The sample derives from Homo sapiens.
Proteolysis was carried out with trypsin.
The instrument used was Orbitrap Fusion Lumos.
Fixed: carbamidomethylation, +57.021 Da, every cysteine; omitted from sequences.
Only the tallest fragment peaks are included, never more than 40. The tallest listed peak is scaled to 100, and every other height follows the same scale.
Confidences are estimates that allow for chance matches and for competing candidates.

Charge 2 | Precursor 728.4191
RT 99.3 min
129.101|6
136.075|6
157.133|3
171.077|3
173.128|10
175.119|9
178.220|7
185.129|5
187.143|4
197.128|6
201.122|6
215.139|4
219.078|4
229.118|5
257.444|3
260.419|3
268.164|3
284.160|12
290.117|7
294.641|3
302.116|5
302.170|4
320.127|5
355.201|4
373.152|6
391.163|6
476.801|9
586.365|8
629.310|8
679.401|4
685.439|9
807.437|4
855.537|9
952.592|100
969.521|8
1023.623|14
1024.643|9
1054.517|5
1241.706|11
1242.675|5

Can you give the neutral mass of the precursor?
1454.824 Da, the result of (m/z minus 1.00728) times 2.

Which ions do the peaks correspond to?
175.119 is y1+ | 586.365 is y5+ | 685.439 is y6+ | 855.537 is y8+ | 952.592 is y9+ | 476.801 is y9++ | 1023.623 is y10+ | 1241.706 is y12+ | 215.139 is b2+ | 302.170 is b3+ | 197.128 is b2-H2O+ | 284.160 is b3-H2O+ | 187.143 is a2+ | 219.078 is internal-SM | 268.164 is internal-PGL | 290.117 is internal-SMA | 302.116 is internal-TSM-H2O | 320.127 is internal-TSM | 391.163 is internal-TSMA

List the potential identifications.
1. LTSMAPGLVIQAVR	99%

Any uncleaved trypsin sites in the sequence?
There are none.